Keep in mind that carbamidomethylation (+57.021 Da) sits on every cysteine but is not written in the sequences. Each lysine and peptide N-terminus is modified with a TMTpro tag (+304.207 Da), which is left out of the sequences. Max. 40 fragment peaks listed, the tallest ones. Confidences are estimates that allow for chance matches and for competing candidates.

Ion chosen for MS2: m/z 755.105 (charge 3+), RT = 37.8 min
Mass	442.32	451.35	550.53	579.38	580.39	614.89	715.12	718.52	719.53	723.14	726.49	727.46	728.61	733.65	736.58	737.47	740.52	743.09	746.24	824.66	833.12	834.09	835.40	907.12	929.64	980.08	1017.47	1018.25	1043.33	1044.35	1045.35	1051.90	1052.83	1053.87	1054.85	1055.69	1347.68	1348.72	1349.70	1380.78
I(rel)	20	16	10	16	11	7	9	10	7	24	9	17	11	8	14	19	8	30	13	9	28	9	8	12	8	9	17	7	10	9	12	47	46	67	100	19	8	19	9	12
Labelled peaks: 451.35: y(1) +K, 442.32: y(2)^2 +K, 550.53: y(4)^2 +TD, 614.89: y(5)^2 +E, 715.12: y(7)^2 +TV, 929.64: y(11)^2, 736.58: b(4), 835.40: b(5) +V, 1380.78: b(10), 907.12: b(11)^2 +K, 718.52: b(4)-H2O, 579.38: a(3)
Top hit: TSNEVTVETDKK
Match probability: 99%
Also possible: n/a
Mods: only the fixed ones
Formula: C79[13C]21H170N18[15N]6O33
Theoretical neutral mass: 2262.2889 Da
Backbone bonds with an ion: 7 of 11
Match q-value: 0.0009
Source protein: Protein FAM114A2 (FAM114A2, Q9NRY5)
Measured neutral mass: 2262.293 Da
Order taken from the database: S2-E4, T6-V7, T9-D10

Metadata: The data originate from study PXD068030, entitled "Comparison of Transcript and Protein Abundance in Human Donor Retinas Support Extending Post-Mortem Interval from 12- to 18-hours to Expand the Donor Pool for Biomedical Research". Sample species: Homo sapiens. The sample: material: retina (macular punch inferior to fovea); mixed in multiplex: post-mortem interval 12 h and 18 h, 7 donors; fraction: high pH fraction 25% acetonitrile. Digestion enzyme: trypsin. Tandem mass spectra were obtained on Orbitrap Eclipse by means of CID fragmentation. Low-resolution MS/MS; allow 0.5 m/z on fragment masses.